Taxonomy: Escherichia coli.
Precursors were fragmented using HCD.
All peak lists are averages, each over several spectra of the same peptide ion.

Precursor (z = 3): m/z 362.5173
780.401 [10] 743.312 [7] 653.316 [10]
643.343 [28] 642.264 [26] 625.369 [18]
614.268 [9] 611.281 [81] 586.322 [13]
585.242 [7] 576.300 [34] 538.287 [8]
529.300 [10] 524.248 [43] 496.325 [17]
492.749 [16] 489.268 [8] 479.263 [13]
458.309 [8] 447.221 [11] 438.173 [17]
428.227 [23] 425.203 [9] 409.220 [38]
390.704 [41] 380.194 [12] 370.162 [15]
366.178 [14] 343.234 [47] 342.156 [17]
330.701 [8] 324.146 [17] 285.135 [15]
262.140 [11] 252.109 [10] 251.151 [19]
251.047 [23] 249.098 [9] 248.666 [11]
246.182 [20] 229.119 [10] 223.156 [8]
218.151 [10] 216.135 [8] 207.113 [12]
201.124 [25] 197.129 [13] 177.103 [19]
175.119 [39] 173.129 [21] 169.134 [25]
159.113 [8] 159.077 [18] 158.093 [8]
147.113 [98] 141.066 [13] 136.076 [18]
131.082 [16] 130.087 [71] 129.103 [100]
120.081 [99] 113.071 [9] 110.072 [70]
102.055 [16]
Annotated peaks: {"y1": 147.113, "y2": 246.182, "y3": 343.234, "y5": 529.300, "y6": 643.343, "y7": 780.401, "y7^2": 390.704, "y9^2": 492.749, "b2": 159.077, "b6": 614.268, "b7": 743.312, "y1-H2O": 129.103, "y1-NH3": 130.087, "b2-H2O": 141.066, "a2": 131.082, "int. GFH": 342.156, "int. HNGE": 438.173, "imm(E)": 102.055, "imm(H)": 110.072, "imm(F)": 120.081}
Assignment: TGFHNGEPVK [very strong]
Modifications: none; Molecular formula: C48H72N14O15; Monoisotopic mass: 1084.5302 Da; Residues the ladder does not order: none